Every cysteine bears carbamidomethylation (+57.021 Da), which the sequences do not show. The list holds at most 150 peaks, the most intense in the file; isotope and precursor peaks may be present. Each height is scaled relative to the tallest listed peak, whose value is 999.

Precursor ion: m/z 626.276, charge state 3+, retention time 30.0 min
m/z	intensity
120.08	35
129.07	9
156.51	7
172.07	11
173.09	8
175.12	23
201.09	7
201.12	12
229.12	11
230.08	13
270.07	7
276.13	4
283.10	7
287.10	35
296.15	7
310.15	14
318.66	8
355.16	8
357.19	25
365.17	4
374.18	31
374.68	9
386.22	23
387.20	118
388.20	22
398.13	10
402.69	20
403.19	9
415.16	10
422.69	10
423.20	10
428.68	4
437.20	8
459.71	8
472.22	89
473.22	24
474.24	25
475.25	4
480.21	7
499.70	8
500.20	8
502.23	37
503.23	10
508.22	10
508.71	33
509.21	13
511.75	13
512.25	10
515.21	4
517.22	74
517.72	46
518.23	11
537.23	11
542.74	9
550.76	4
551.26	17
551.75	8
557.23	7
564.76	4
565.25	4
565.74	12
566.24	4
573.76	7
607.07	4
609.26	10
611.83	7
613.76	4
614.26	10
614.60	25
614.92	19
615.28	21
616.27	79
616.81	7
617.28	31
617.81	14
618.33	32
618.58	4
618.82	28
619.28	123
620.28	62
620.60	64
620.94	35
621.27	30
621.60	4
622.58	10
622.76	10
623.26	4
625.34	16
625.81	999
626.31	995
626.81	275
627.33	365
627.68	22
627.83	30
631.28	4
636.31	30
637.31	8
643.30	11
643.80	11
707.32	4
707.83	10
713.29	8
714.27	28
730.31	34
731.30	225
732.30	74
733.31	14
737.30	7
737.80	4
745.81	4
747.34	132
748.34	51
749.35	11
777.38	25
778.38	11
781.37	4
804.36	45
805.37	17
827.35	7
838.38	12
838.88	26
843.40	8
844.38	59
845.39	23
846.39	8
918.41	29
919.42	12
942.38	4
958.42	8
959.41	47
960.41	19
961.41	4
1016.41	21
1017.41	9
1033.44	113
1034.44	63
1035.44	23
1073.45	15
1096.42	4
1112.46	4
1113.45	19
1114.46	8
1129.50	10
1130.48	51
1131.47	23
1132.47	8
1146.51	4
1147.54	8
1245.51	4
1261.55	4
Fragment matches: 175.12 is y1 +R | 387.20 is y3 +PN(deam) | 502.23 is y4 +D | 616.27 is y5 +N | 731.30 is y6 +D | 844.38 is y7 +L | 422.69 is y7^2+ | 959.41 is y8 +D | 480.21 is y8^2+ | 1073.45 is y9 +N | 537.23 is y9^2+ | 1130.48 is y10 +G | 565.74 is y10^2+ | 357.19 is b3 +RAE | 472.22 is b4 +D | 619.28 is b5 +F | 310.15 is b5^2+ | 747.34 is b6 +Q | 374.18 is b6^2+ | 804.36 is b7 +G | 402.69 is b7^2+ | 918.41 is b8 +N | 459.71 is b8^2+ | 1033.44 is b9 +D | 517.22 is b9^2+ | 1146.51 is b10 +L | 573.76 is b10^2+ | 1261.55 is b11 +D | 631.28 is b11^2+ | 745.81 is b13^2+ +ND | 713.29 is y6-H2O | 714.27 is y6-NH3 | 827.35 is y7-NH3 | 942.38 is y8-NH3 | 1112.46 is y10-H2O | 1113.45 is y10-NH3 | 557.23 is y10-NH3^2+ | 730.31 is b6-NH3 | 365.17 is b6-H2O^2+ | 1016.41 is b9-NH3 | 508.22 is b9-H2O^2+ | 508.71 is b9-NH3^2+ | 1129.50 is b10-NH3 | 564.76 is b10-H2O^2+ | 565.25 is b10-NH3^2+ | 622.76 is b11-NH3^2+ | 737.30 is b13-NH3^2+ | 620.60 is precursor-NH3^3+ | 172.07 is internal GN | 173.09 is internal AE-CO | 201.09 is internal AE | 201.12 is internal DL-CO | 229.12 is internal DL | 230.08 is internal ND | 276.13 is internal FQ | 287.10 is internal GND | 415.16 is internal QGND | 120.08 is immonium F | 374.68 is b6^2+ isotope | 388.20 is y3 isotope | 403.19 is b7^2+ isotope | 423.20 is y7^2+ isotope | 473.22 is b4 isotope | 503.23 is y4 isotope | 509.21 is b9-NH3^2+ isotope | 517.72 is b9^2+ isotope | 518.23 is b9^2+ 2nd isotope | 566.24 is y10^2+ isotope | 620.28 is b5 isotope | 620.94 is precursor-NH3^3+ isotope | 621.27 is precursor-NH3^3+ 2nd isotope | 621.60 is precursor-NH3^3+ 3rd isotope | 623.26 is b11-NH3^2+ isotope | 732.30 is y6 isotope | 733.31 is y6 2nd isotope | 737.80 is b13-NH3^2+ isotope | 748.34 is b6 isotope | 749.35 is b6 2nd isotope | 805.37 is b7 isotope | 845.39 is y7 isotope | 846.39 is y7 2nd isotope | 919.42 is b8 isotope | 960.41 is y8 isotope | 961.41 is y8 2nd isotope | 1017.41 is b9-NH3 isotope | 1034.44 is b9 isotope | 1035.44 is b9 2nd isotope | 1114.46 is y10-NH3 isotope | 1131.47 is y10 isotope | 1132.47 is y10 2nd isotope
Peptide: RAEDFQGNDLDNDPN(deam)R
Match confidence: 99%
Modifications: deamidation on N15
Monoisotopic mass: 1875.7983 Da
Share of listed intensity explained: 43%
From protein: Protein SSX2 (SSX2, Q16385)
Protein's organism: Homo sapiens

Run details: Derived from Homo sapiens. Enzyme: trypsin. Fragmentation was done with HCD.